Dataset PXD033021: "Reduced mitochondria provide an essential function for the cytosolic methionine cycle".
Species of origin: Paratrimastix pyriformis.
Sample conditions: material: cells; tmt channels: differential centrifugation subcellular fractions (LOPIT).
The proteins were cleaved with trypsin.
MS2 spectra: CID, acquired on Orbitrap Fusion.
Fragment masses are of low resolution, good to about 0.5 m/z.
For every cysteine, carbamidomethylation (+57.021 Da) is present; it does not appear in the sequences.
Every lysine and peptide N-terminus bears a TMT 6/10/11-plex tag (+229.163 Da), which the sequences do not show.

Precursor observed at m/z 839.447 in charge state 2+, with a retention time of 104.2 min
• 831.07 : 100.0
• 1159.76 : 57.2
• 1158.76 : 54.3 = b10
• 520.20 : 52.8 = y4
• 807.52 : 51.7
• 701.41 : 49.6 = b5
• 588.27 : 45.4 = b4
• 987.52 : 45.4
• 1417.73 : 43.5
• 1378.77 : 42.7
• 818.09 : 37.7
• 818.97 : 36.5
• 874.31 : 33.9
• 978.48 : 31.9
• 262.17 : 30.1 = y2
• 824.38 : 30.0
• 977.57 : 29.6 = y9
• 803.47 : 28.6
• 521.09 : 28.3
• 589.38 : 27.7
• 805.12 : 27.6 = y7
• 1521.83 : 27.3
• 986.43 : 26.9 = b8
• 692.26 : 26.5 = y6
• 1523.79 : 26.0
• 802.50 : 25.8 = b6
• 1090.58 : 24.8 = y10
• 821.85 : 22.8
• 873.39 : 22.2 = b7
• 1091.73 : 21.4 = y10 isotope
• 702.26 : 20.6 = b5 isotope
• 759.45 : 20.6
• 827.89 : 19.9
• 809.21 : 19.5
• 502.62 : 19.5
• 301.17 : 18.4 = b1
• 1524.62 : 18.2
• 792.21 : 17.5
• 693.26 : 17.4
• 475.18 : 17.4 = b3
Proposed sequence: ASSLITALGDEESR (prob. 99%)
Modifications: only the fixed ones
Elemental formula: C67[13C]4H121N18[15N]O27
Matched intensity: 38%
Backbone bonds with an ion: 9 of 13
Protein match: Dynein heavy chain 6 (PAPYR_5075, A0ABQ8UIG7)
Position in protein: 3124-3137
Organism: Paratrimastix pyriformis